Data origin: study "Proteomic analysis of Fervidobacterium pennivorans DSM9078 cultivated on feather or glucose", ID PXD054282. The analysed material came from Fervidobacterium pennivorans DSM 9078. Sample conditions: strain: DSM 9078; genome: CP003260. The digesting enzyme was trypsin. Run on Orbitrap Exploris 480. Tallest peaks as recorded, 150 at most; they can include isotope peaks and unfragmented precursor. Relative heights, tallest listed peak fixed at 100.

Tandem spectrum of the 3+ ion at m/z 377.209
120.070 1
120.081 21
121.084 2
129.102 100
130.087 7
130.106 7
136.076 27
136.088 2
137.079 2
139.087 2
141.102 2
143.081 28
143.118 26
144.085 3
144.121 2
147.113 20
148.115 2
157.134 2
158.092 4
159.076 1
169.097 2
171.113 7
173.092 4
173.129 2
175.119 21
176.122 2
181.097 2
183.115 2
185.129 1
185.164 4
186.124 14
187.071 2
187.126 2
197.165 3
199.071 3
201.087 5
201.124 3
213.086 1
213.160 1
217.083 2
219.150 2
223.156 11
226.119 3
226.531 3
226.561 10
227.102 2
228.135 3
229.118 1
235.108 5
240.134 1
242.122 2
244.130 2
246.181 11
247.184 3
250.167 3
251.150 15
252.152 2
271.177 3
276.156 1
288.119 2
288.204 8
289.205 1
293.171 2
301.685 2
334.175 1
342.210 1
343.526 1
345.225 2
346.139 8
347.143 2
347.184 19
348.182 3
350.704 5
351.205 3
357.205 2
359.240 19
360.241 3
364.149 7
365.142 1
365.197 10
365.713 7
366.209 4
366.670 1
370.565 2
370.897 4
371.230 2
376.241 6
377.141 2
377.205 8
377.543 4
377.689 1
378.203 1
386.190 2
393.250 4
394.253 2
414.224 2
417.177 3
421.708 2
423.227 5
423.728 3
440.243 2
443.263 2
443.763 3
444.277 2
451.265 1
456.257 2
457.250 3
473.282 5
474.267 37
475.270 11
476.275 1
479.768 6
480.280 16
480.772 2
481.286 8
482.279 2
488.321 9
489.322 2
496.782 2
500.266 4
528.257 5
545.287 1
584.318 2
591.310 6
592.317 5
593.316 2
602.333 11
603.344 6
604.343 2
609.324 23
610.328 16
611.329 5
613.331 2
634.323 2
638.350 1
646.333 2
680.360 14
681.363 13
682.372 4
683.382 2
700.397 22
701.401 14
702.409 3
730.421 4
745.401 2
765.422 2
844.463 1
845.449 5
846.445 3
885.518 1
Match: HLNYKDALR
Confidence in the match: 99%
Mods: none
Chemical formula: C50H80N16O14
Monoisotopic mass: 1128.6040 Da
Matched intensity: 24%
Bond coverage: 8 of 8
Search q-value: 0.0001
Source protein: Glycine--tRNA ligase beta subunit (glyS, H9UCQ5)
Position in protein: 607-615
Observed mass: 1128.605 Da
Order taken from the database: none
Assignments:
ion	m/z
y1	175.119
y2	288.204
y3	359.240
y4	474.267
y5^2	301.685
y6	765.422
y7^2	440.243
y8^2	496.782
b2	251.150
b3	365.197
b4	528.257
b6^2	386.190
b7^2	421.708
y1-NH3	158.092
y2-NH3	271.177
y3-NH3	342.210
y4-H2O	456.257
y5-NH3^2	293.171
b3-H2O	347.184
b5-H2O	638.350
a2	223.156
immonium Y	136.076
immonium Y iso1	137.079
y1 iso1	176.122
b2 iso1	252.152
y2 iso1	289.205
y3 iso1	360.241
y4 iso1	475.270
y4 iso2	476.275
Probable co-eluting peptide: AVLDKEQGLR, charge 3, m/z 376.88; its peaks: b2 171.113, y3 345.225, y4 473.282, y6 730.421, y7 845.449